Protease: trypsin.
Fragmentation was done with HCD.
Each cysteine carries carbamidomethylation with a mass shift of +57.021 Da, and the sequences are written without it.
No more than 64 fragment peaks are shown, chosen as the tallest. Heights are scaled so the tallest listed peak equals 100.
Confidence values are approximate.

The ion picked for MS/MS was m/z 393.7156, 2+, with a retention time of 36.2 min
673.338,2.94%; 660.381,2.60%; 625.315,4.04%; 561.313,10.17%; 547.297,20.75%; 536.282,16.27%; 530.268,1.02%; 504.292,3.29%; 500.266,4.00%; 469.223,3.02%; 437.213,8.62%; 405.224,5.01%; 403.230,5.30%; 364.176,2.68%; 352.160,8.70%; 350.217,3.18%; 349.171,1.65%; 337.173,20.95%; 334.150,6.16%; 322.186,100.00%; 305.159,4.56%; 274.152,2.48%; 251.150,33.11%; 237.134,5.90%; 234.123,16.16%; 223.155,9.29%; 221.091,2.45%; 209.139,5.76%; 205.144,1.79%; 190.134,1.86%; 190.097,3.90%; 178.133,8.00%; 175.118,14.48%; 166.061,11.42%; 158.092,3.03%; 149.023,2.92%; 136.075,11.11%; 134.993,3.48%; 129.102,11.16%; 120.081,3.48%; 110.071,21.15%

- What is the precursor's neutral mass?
  Subtract 1.00728 from the m/z and multiply the result by 2: 785.417 Da.

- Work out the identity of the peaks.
  immonium H at 110.071 | immonium F at 120.081 | y1-17 at 158.092 | y1 at 175.118 | internal HV-28 at 209.139 | a2 at 223.155 | internal HV at 237.134 | b2 at 251.150 | y2-17 at 305.159 | y2 at 322.186 | y5^2+ at 337.173 | b3 at 350.217 | internal HVD at 352.160 | y3 at 437.213 | y4 at 536.282 | y5 at 673.338

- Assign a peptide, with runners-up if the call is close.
  - LHVDFR (confidence 0.98)

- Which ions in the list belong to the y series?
  y1, y2, y3, y4 and y5.

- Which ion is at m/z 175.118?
  The peak at m/z 175.118 is y1: the last residue (R), charge 1+.

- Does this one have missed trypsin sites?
  No missed sites.

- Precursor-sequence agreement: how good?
  We calculate m/z 393.7165, so the error is -2.3 ppm.